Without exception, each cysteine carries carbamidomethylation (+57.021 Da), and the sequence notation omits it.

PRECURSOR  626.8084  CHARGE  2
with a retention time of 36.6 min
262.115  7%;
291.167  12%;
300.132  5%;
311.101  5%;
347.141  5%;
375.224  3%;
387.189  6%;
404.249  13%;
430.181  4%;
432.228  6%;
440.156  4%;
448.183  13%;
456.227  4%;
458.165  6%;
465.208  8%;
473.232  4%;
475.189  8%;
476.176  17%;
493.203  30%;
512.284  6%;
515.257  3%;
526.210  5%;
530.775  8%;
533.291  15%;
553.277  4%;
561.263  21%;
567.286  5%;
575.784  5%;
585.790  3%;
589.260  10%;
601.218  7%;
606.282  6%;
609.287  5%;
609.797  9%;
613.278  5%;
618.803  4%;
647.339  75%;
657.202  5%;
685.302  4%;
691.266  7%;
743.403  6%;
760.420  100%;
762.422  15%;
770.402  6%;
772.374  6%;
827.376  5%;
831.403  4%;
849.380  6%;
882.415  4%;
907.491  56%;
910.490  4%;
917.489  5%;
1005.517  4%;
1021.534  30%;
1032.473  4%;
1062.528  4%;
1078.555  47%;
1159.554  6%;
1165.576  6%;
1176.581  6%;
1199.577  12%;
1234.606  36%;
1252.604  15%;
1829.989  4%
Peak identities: 291.167 y(3) +SGK | 404.249 y(4) +L | 533.291 y(5) +E | 647.339 y(6) +N | 760.420 y(7) +L | 907.491 y(8) +F | 1021.534 y(9) +N | 1078.555 y(10) +G | 1165.576 y(11) +S | 493.203 b(5) | 606.282 b(6) +L | 849.380 b(8) +NE | 743.403 y(7)-NH3 | 530.775 y(10)-H2O++ | 475.189 b(5)-H2O | 476.176 b(5)-NH3 | 589.260 b(6)-NH3 | 1032.473 b(10)-NH3 | 465.208 a(5) | 387.189 internal-ELSG | 432.228 internal-GNFL
Proposed peptide: SSGNFLNELSGK
Confidence: 99%
Modifications: none
Error: -5.8 ppm
Intensity explained: 62%
Backbone bonds with an ion: 9 of 11
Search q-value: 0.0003
Peptide ends: one end was not made by the enzyme

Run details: The sample was taken from Flavobacterium johnsoniae. Cleaved with trypsin. Mass spectrometer: timsTOF Pro.